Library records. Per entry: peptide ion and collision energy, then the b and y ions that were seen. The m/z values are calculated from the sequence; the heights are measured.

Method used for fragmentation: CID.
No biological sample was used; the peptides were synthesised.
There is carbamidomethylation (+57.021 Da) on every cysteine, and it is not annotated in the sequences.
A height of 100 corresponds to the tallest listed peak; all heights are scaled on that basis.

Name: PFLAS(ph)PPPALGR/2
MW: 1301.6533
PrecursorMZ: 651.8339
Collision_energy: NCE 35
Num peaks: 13
245.13 4 b(2)
345.22 1 y(3)
358.21 4 b(3)
429.25 2 b(4)
513.31 2 y(5)
529.77 3 y(10)^2+
596.25 3 b(5)
603.31 100 y(11)^2+
610.37 3 y(6)
707.42 25 y(7)
874.42 2 y(8)
945.46 4 y(9)
1058.54 1 y(10)

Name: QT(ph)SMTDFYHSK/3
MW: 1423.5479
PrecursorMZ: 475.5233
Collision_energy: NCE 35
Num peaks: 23
147.11 2 y(1)
186.11 3 y(3)^2+
234.14 10 y(2)
267.64 9 y(4)^2+
310.08 3 b(2)
341.17 100 y(5)^2+
371.20 12 y(3)
397.11 2 b(3)
398.68 29 y(6)^2+
449.21 60 y(7)^2+
514.73 30 y(8)^2+
528.15 6 b(4)
534.27 25 y(4)
558.24 20 y(9)^2+
596.21 25 b(9)^2+
629.20 6 b(5)
639.73 8 b(10)^2+
648.75 4 y(10)^2+
681.34 11 y(5)
744.23 10 b(6)
796.36 6 y(6)
891.30 1 b(7)
897.41 1 y(7)

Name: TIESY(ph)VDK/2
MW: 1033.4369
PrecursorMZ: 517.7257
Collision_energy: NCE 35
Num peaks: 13
215.14 34 b(2)
262.14 2 y(2)
344.18 7 b(3)
361.21 3 y(3)
410.66 4 y(6)^2+
431.21 2 b(4)
467.20 2 y(7)^2+
604.24 4 y(4)
674.24 2 b(5)
691.27 25 y(5)
773.31 1 b(6)
820.31 100 y(6)
888.34 4 b(7)

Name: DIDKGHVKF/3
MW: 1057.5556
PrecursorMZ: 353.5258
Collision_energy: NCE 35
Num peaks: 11
166.09 3 y(1)
229.12 8 b(2)
294.18 3 y(2)
333.66 4 b(6)^2+
344.15 4 b(3)
358.22 4 y(6)^2+
393.25 3 y(3)
415.73 100 y(7)^2+
447.25 2 b(8)^2+
472.24 3 b(4)
587.33 2 y(5)

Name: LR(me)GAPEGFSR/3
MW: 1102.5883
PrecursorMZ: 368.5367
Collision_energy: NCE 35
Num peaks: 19
205.11 8 y(3)^2+
206.64 3 b(4)^2+
233.62 16 y(4)^2+
255.16 37 b(5)^2+
262.15 22 y(2)
284.21 2 b(2)
319.68 100 b(6)^2+
341.23 1 b(3)
346.67 32 y(6)^2+
348.20 22 b(7)^2+
409.22 17 y(3)
412.27 45 b(4)
421.73 13 b(8)^2+
465.25 2 b(9)^2+
466.24 66 y(4)
495.76 1 y(9)^2+
595.28 6 y(5)
638.36 12 b(6)
695.38 3 b(7)

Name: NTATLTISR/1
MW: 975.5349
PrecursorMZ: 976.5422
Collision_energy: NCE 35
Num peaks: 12
287.14 9 b(3)
375.24 30 y(3)
388.18 23 b(4)
476.28 57 y(4)
501.27 32 b(5)
589.37 55 y(5)
602.31 52 b(6)
690.41 55 y(6)
715.40 18 b(7)
761.45 100 y(7)
802.43 16 b(8)
862.50 66 y(8)

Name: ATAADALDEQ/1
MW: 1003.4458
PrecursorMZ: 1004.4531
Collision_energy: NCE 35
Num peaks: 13
315.17 2 b(4)
391.15 3 y(3)
430.19 2 b(5)
501.23 10 b(6)
504.23 9 y(4)
575.27 10 y(5)
614.31 32 b(7)
690.29 8 y(6)
729.34 41 b(8)
761.33 7 y(7)
832.37 14 y(8)
858.38 100 b(9)
933.42 2 y(9)

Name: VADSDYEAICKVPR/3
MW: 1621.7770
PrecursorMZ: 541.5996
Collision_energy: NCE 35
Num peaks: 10
171.11 4 b(2)
286.14 2 b(3)
422.25 2 y(7)^2+
486.77 1 y(8)^2+
488.20 2 b(5)
568.30 5 y(9)^2+
625.81 4 y(10)^2+
669.33 13 y(11)^2+
726.84 100 y(12)^2+
762.36 31 y(13)^2+

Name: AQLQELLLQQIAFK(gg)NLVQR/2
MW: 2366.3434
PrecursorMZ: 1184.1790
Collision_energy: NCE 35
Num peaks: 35
402.25 8 y(3)
441.25 2 b(4)
515.33 8 y(4)
570.29 3 b(5)
629.37 37 y(5)
665.88 5 y(10)^2+
683.37 9 b(6)
729.91 1 y(11)^2+
796.46 22 b(7)
871.51 56 y(6)
899.54 1 y(14)^2+
909.54 24 b(8)
964.06 4 y(15)^2+
983.56 1 b(16)^2+
1018.58 71 y(7)
1028.09 3 y(16)^2+
1033.09 1 b(17)^2+
1037.60 17 b(9)
1084.63 8 y(17)^2+
1089.62 100 y(8)
1148.66 6 y(18)^2+
1165.66 15 b(10)
1202.70 44 y(9)
1278.74 23 b(11)
1330.76 59 y(10)
1349.78 17 b(12)
1458.82 73 y(11)
1496.85 13 b(13)
1571.90 54 y(12)
1684.99 24 y(13)
1738.98 10 b(14)
1798.07 10 y(14)
1853.03 4 b(15)
1927.11 4 y(15)
1966.11 6 b(16)

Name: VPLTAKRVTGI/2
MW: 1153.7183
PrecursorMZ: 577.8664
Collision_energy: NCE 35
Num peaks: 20
197.13 3 b(2)
310.21 2 b(3)
383.75 1 b(7)^2+
411.26 2 b(4)
423.26 7 y(8)^2+
433.28 2 b(8)^2+
479.81 13 y(9)^2+
482.30 6 b(5)
483.81 7 b(9)^2+
512.32 9 b(10)^2+
528.33 100 y(10)^2+
545.34 11 y(5)
610.39 3 b(6)
673.44 11 y(6)
744.47 12 y(7)
766.49 1 b(7)
845.52 16 y(8)
865.56 2 b(8)
958.60 12 y(9)
1055.66 1 y(10)

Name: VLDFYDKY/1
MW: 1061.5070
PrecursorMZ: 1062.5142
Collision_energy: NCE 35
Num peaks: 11
310.18 7 y(2)
328.19 22 b(3)
425.20 27 y(3)
475.26 24 b(4)
588.27 35 y(4)
638.32 51 b(5)
735.33 100 y(5)
753.35 89 b(6)
850.36 44 y(6)
881.44 51 b(7)
963.45 8 y(7)

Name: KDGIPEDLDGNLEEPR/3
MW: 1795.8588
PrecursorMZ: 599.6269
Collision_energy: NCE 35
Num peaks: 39
175.12 1 y(1)
201.11 1 y(3)^2+
244.13 10 b(2)
265.63 1 y(4)^2+
272.17 29 y(2)
320.67 2 b(6)^2+
322.17 7 y(5)^2+
378.18 4 b(7)^2+
379.20 5 y(6)^2+
401.21 39 y(3)
407.71 6 y(7)^2+
414.23 62 b(4)
434.72 14 b(8)^2+
465.22 5 y(8)^2+
492.24 11 b(9)^2+
511.29 4 b(5)
520.75 5 b(10)^2+
521.76 9 y(9)^2+
530.26 100 y(4)
577.77 22 b(11)^2+
579.28 3 y(10)^2+
634.31 40 b(12)^2+
640.33 5 b(6)
643.34 26 y(5)
692.32 91 y(12)^2+
698.83 37 b(13)^2+
748.86 2 y(13)^2+
755.36 20 b(7)
757.38 9 y(6)
763.35 37 b(14)^2+
777.38 15 y(14)^2+
814.41 14 y(7)
834.89 2 y(15)^2+
868.44 10 b(8)
929.43 11 y(8)
983.47 8 b(9)
1040.49 2 b(10)
1042.52 1 y(9)
1154.53 4 b(11)

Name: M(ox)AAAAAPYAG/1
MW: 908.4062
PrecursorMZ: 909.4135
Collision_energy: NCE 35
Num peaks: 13
290.12 2 b(3)
310.14 1 y(3)
361.15 3 b(4)
407.19 28 y(4)
432.19 9 b(5)
478.23 24 y(5)
503.23 96 b(6)
549.27 5 y(6)
600.28 3 b(7)
620.30 5 y(7)
691.34 8 y(8)
763.34 35 b(8)
834.38 100 b(9)

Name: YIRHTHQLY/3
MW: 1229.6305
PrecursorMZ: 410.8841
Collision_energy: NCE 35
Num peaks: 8
182.08 17 y(1)
285.66 1 b(4)^2+
295.17 3 y(2)
399.70 3 y(6)^2+
468.74 40 b(7)^2+
477.75 2 y(7)^2+
525.29 100 b(8)^2+
534.29 3 y(8)^2+